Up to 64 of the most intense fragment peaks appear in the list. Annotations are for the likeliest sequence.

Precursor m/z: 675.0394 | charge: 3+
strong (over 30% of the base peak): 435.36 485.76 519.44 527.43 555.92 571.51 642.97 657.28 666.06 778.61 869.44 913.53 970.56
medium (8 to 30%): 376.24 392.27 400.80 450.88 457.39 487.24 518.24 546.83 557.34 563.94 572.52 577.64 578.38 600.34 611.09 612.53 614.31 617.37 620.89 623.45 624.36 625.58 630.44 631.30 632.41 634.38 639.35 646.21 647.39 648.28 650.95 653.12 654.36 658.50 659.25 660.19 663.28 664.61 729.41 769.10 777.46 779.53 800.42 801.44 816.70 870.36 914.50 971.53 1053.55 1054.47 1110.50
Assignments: 487.24 = y4; 869.44 = y8; 435.36 = y8^2+; 1053.55 = y10; 527.43 = y10^2+; 1110.50 = y11; 555.92 = y11^2+; 612.53 = y12^2+; 729.41 = b5; 800.42 = b6; 913.53 = b7; 970.56 = b8; 769.10 = b14^2+; 600.34 = y5 or b4; 801.44 = b6 M+1; 870.36 = y8 M+1; 914.50 = b7 M+1; 971.53 = b8 M+1; 1054.47 = y10 M+1
Best hit: [+229.1629]-LLGSEALGPSPGDLPNTR
Certainty: very likely, 90%
Modified residues: a TMT 6/10/11-plex tag on the N-terminus
Formula: C85[13C]4H148N23[15N]O29
Mass error: +0.7 ppm
Explained intensity: 40%
Measured neutral mass: 2022.096 Da
Order taken from the database: L1-E5, P9-S10, P11-L14, P15-R18

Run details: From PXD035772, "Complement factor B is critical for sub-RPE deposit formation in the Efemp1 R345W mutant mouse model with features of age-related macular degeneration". The analysed material came from Mus musculus. Digestion was done with trypsin. How were the spectra acquired? On Orbitrap Fusion Lumos, using CID. Expect fragment mass errors of up to 0.5 m/z.